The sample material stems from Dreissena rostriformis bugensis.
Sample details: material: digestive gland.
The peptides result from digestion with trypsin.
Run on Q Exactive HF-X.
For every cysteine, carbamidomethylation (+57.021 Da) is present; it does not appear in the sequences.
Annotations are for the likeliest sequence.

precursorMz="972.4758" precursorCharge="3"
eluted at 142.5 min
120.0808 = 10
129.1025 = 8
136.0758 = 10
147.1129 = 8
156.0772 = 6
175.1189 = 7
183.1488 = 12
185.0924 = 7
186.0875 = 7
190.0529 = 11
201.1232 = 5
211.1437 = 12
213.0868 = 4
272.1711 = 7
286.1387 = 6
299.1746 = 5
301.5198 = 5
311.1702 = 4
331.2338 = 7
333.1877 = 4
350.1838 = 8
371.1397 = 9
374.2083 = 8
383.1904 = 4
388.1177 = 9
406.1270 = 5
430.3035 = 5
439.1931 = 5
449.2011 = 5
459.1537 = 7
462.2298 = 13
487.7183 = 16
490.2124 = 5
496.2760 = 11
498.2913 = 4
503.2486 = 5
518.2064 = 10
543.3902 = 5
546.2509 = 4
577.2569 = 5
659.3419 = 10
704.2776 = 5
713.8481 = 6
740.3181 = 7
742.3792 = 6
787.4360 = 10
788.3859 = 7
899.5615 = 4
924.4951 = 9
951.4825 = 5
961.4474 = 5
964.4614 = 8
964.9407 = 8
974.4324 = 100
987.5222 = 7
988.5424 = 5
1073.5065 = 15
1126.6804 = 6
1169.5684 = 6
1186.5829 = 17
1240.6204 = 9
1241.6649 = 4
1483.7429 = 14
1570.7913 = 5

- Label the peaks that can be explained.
  175.1189: y1, 333.1877: y3, 462.2298: y4, 577.2569: y5, 740.3181: y6, 439.1931: y7++, 974.4324: y8, 487.7183: y8++, 1073.5065: y9, 1186.5829: y10, 1483.7429: y13, 742.3792: y13++, 1570.7913: y14, 286.1387: b3, 383.1904: b4, 496.2760: b5, 659.3419: b6, 788.3859: b7, 1169.5684: y10-NH3, 183.1488: internal PL-CO, 185.0924: internal SP, 201.1232: internal SI, 211.1437: internal PL, 213.0868: internal N(+0.98)P, 374.2083: internal PLY, 503.2486: internal PLYE, 136.0758: Imm-Y

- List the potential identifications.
    LGN(+0.98)PLYEETLDVSPSILVPHYDEGTR, probability 0.95